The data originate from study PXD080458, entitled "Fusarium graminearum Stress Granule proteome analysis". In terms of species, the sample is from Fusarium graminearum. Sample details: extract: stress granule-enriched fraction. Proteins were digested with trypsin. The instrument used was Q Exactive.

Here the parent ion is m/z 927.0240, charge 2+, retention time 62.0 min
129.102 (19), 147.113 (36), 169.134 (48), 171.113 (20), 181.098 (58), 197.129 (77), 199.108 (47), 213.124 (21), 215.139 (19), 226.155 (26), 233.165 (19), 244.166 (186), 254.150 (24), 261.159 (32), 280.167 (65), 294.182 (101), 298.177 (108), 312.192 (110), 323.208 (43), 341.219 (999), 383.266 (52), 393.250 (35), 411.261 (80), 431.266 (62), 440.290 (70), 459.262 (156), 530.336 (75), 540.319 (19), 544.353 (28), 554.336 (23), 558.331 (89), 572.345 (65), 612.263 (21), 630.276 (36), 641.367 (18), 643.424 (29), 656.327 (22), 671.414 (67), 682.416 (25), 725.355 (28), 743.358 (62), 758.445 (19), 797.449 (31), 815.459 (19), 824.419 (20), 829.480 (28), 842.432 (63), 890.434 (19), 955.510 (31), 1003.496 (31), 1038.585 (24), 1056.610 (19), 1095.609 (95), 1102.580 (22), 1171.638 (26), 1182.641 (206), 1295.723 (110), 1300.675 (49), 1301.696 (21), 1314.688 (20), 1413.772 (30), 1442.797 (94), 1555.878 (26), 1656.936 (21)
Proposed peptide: VPTLFISGLQDEIVPPK
How sure: 98%
Molecular formula: C87H141N19O25 | Calculated mass: 1852.0346 Da | Bond coverage: 14 of 16 | Source protein: Serine aminopeptidase S33 domain-containing protein (FUG_LOCUS426003, A0A4E9EE96) | Location: 261-277 | Taxon: Gibberella zeae | Residues whose order the peaks leave open: V1-P2, L9-Q10
Peak identities: y3 341.219, y11 1182.641, y2 244.166, internal PTLF 459.262, internal PTL 312.192, y12 1295.723, b3 298.177, internal VPP 294.182, y10 1095.609, y13 1442.797, b5 558.331, b4 411.261, b2 197.129, a5 530.336, y4 440.290, b6 671.414, b3-H2O 280.167, internal PTLFI 572.345, internal PT-H2O 181.098, a4 383.266, b12 1300.675, a2 169.134, internal PT 199.108, y3-H2O 323.208, y1 147.113, b4-H2O 393.250, internal LF 261.159, y7 797.449, b13 1413.772, a6 643.424, y2-H2O 226.155, y14 1555.878, b11 1171.638, y6 682.416, y9 1038.585, y15 1656.936, internal GL 171.113, b5-H2O 540.319, internal TL 215.139, b7 758.445, y1-H2O 129.102, internal LF-CO 233.165, b10 1056.610